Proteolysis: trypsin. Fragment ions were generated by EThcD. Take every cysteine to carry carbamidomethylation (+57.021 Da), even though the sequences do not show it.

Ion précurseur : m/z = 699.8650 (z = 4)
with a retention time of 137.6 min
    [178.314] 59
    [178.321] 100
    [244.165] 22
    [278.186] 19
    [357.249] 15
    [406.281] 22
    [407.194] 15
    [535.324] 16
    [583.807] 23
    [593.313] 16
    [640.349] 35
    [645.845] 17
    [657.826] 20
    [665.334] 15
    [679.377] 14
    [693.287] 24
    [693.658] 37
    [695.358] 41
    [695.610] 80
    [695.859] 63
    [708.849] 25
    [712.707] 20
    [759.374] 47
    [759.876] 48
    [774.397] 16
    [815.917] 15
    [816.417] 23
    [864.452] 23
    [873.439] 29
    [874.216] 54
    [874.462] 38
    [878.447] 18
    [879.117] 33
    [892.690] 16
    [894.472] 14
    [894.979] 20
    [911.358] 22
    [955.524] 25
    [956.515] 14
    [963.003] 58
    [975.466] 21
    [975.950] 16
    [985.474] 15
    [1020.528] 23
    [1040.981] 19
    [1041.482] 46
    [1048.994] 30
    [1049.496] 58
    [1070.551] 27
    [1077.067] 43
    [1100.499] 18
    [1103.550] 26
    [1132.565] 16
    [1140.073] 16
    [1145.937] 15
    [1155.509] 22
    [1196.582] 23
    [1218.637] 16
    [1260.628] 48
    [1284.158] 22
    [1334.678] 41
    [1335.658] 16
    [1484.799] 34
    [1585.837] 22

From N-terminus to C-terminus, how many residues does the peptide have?
24 residues in total.

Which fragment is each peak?
y(11) 2+ = 665.334 | y(12) 2+ = 708.849 | y(13) 2+ = 759.374 | y(14) 2+ = 815.917 | y(20) 2+ = 1140.073 | z(7) = 873.439 | z(15) 2+ = 864.452 | z(19) 2+ = 1103.550 | z(21) 2+ = 1196.582 | z(22) 2+ = 1260.628 | z(23) 3+ = 878.447 | b(10) 2+ = 583.807 | b(11) 2+ = 640.349 | b(20) 3+ = 774.397 | c(2) = 278.186 | c(3) = 406.281 | c(4) = 535.324 | c(6) = 679.377 | c(8) = 955.524 | c(9) = 1070.551 | c(13) = 1484.799 | c(14) = 1585.837 | c(16) 2+ = 894.472 | c(17) 2+ = 963.003 | p-H2O 4+ = 695.358 | p-NH3 4+ = 695.610 | p-NH3 4+ iso1 = 695.859 | y(13) 2+ iso1 = 759.876 | y(14) 2+ iso1 = 816.417 | c(16) 2+ iso1 = 894.979

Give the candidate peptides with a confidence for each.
{"FLKEGSYLDLLTSTTTHNIWPMTK": "firm, 99%"}

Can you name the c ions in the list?
c2, c3, c4, c6, c8, c9, c13, c14, c16 and c17.

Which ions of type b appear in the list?
b10, b11 and b20.

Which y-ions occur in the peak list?
y11, y12, y13, y14 and y20.

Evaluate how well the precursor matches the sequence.
That is an error of +3.7 ppm, since the calculated m/z is 699.8624.